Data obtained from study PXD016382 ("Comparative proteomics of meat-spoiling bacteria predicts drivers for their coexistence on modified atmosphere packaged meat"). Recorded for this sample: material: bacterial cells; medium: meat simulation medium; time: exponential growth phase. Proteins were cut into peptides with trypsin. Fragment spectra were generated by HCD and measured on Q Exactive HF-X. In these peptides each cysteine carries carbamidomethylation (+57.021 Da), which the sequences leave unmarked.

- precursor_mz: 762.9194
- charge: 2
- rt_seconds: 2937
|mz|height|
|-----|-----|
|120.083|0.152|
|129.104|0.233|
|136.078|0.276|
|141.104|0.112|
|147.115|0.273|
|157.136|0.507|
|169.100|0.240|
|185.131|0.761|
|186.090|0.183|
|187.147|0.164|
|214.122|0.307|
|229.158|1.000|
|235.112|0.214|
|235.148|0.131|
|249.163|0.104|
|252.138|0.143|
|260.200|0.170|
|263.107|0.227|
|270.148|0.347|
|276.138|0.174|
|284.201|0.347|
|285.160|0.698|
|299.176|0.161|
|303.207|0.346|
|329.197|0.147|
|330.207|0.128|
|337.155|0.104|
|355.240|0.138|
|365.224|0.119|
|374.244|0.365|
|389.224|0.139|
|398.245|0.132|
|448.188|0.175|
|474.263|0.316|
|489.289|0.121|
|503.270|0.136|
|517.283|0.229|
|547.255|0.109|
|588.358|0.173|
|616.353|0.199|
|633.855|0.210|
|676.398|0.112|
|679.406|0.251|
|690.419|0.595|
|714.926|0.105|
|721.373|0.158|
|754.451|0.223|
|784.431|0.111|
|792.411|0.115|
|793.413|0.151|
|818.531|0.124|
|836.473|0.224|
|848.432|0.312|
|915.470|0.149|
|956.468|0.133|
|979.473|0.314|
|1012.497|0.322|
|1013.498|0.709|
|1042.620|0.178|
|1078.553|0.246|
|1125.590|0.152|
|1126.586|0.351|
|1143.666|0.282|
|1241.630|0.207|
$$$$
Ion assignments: {"immonium Y": 136.078, "a2+": 157.136, "b2+": 185.131, "y2+": 229.158, "b3+": 284.201, "y3+": 330.207, "y11+": 1241.630}
Peptide call: AIVYENAPHVTTPL
P(correct): 0.40